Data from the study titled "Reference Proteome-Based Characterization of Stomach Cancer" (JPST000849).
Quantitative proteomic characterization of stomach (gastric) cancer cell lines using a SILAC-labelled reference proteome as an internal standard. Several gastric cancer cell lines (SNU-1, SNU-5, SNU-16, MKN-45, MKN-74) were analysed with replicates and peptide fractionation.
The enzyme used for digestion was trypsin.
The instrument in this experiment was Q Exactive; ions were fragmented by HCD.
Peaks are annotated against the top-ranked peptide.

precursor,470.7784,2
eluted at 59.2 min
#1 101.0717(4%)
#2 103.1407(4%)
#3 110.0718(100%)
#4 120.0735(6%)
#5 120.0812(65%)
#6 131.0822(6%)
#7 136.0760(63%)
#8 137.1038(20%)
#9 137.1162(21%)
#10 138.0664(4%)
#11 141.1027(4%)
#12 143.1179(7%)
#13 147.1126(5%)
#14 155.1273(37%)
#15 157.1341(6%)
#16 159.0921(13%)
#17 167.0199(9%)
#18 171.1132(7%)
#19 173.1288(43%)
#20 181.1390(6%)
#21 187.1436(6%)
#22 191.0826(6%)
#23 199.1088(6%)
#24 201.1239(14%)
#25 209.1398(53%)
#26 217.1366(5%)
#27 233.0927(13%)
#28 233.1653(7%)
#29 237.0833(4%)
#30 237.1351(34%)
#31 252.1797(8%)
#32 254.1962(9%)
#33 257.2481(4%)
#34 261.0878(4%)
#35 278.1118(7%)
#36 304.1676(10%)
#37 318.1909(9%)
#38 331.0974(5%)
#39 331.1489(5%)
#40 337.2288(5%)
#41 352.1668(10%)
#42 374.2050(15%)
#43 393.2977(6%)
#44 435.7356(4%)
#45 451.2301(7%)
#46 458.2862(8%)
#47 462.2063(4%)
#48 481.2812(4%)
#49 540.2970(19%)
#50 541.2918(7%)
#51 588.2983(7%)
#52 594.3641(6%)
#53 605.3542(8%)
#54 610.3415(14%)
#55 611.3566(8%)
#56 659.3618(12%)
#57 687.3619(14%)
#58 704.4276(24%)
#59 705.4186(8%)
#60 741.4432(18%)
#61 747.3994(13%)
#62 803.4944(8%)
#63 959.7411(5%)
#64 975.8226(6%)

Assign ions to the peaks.
110.07	imm(H)
120.08	imm(F)
137.12	y1-H2O
155.13	y1
209.14	a2
237.14	b2
254.20	y2
304.17	VFG internal
318.19	b3-H2O
352.17	FGF internal
458.29	y4
540.30	b5
605.35	y5
687.36	b6
704.43	y6
803.49	y7

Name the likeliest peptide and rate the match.
HVVFGFVK(+8) (prob. 0.99)

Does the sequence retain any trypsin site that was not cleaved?
There are none.